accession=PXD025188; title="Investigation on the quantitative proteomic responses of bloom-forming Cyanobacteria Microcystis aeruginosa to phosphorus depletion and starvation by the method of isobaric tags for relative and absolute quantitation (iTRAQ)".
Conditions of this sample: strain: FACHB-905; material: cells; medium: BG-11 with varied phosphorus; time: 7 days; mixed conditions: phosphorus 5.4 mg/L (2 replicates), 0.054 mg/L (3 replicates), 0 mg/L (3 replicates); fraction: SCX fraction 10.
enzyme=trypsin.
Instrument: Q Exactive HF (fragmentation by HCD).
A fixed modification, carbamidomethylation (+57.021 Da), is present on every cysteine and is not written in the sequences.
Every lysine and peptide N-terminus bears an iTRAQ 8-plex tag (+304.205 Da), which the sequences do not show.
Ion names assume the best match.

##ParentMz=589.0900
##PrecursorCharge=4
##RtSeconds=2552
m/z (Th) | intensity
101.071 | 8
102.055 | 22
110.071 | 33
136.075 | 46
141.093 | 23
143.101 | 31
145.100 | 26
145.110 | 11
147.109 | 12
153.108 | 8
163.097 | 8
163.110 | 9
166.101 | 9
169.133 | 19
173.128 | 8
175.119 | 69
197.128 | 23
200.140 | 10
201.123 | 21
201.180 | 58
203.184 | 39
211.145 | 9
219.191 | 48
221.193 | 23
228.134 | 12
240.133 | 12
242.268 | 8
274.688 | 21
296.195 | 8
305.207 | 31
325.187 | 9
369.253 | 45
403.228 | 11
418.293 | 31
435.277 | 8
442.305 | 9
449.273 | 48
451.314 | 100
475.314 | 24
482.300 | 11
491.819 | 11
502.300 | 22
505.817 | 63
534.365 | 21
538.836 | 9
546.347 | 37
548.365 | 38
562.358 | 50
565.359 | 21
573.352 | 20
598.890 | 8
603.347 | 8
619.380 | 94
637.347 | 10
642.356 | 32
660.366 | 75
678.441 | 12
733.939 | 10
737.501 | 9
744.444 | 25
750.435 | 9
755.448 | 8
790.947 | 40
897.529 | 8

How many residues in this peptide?
18 residues.

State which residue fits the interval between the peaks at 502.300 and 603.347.
Delta = 101.047; match: threonine (T) (residue mass 101.048).

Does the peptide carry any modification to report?
Negative.

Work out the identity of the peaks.
619.380: b_8++ | 660.366: y_6+ | 175.119: y_1+ | 505.817: b_6++ | 562.358: b_7++ | 449.273: b_5++ | 790.947: b_11++ | 642.356: y_6-H2O+ | 418.293: b_1+ | 102.055: E immonium | 502.300: y_4+ | 403.228: y_3+ | 603.347: y_5+

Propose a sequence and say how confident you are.
LRPPELLNIDDIGTVIDR [99%]

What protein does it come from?
Uncharacterized protein (MAE_47320, B0JUV6), residues 28 to 45.